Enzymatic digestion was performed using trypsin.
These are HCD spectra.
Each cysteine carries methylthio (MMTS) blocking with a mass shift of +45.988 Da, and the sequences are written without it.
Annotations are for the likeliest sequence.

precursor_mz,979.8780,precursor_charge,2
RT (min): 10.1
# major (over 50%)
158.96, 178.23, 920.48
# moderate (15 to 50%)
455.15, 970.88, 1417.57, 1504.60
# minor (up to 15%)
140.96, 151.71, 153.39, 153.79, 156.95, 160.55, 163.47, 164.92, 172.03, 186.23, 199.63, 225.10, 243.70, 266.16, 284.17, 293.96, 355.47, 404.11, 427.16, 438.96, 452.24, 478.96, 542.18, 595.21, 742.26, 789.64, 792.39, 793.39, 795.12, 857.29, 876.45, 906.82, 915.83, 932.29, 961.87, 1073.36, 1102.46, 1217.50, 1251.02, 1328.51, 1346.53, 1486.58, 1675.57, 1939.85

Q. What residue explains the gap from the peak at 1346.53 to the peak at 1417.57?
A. The spacing of 71.04 matches alanine (A), whose residue mass is 71.04.

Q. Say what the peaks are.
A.
284.17	y2 +HK
1102.46	y9
1217.50	y10 +D
1346.53	y11 +E
1417.57	y12 +A
1504.60	y13 +S
455.15	b4
542.18	b5 +S
742.26	b7 +AE
857.29	b8 +D
1073.36	b10 +SE
1675.57	b15
906.82	b16 2+ +H
266.16	y2-H2O
1328.51	y11-H2O
1486.58	y13-H2O
595.21	b6-H2O
427.16	a4
970.88	precursor-H2O 2+

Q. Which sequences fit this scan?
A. DDSHSAEDSEDEKDDHK
Match confidence: confident

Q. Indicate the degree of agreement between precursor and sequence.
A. We calculate m/z 979.8778, so the error is +0.3 ppm.

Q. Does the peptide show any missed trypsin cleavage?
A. 1 skipped, after K13.